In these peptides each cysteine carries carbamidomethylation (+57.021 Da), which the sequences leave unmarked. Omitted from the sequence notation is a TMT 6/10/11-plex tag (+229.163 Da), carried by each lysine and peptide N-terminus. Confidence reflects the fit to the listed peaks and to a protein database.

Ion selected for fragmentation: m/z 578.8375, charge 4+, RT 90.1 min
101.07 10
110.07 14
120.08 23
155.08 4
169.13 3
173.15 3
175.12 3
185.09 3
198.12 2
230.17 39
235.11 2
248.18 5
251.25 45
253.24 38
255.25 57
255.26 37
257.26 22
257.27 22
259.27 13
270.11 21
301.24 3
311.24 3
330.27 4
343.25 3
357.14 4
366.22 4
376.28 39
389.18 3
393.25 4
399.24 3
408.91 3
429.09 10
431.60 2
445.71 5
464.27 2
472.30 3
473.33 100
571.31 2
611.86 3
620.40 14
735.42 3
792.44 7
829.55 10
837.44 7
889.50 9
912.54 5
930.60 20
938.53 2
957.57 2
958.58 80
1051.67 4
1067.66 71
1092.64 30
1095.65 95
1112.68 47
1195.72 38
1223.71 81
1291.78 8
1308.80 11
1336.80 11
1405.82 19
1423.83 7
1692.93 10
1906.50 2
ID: IEKEHQISPGDFPK (near certain)
Molecular formula: C97[13C]12H173N22[15N]3O29
Calculated monoisotopic mass: 2311.3145 Da
From protein: EH domain-containing protein 1 (A0A3Q2CW28)
Position in protein: 337-350
Precursor neutral mass: 2311.321 Da
Peak assignments:
101.07 10 immonium Q
110.07 14 immonium H
120.08 23 immonium F
155.08 4 internal PG
169.13 3 ?
173.15 3 ?
175.12 3 ?
185.09 3 internal SP
198.12 2 ?
230.17 39 whole tag
235.11 2 ?
248.18 5 ?
251.25 45 ?
253.24 38 ?
255.25 57 ?
255.26 37 ?
257.26 22 ?
257.27 22 ?
259.27 13 ?
270.11 21 internal PGD
301.24 3 ?
311.24 3 ?
330.27 4 ?
343.25 3 b1
357.14 4 internal SPGD
366.22 4 ?
376.28 39 y1
389.18 3 ?
393.25 4 ?
399.24 3 ?
408.91 3 ?
429.09 10 ?
431.60 2 ?
445.71 5 ?
464.27 2 ?
472.30 3 b2
473.33 100 y2
571.31 2 ?
611.86 3 ?
620.40 14 y3
735.42 3 y4
792.44 7 y5
829.55 10 b3
837.44 7 ?
889.50 9 y6
912.54 5 ?
930.60 20 ?
938.53 2 ?
957.57 2 ?
958.58 80 ?
1051.67 4 ?
1067.66 71 a5
1092.64 30 ?
1095.65 95 b5
1112.68 47 ?
1195.72 38 a6
1223.71 81 b6
1291.78 8 ?
1308.80 11 a7
1336.80 11 b7
1405.82 19 b8-H2O
1423.83 7 b8
1692.93 10 b11
1906.50 2 ?

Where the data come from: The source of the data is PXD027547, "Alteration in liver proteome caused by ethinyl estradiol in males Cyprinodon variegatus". Sampled organism(s): Cyprinodon variegatus. Experimental condition: run type: fraction series; material: liver; sex: male; TMT mix: 5 ethinyl estradiol 100 ng/L pools and 5 solvent control (DMSO) pools; time: 7 days exposure. Protein cleavage by trypsin. Instrument of acquisition: LTQ Orbitrap Elite.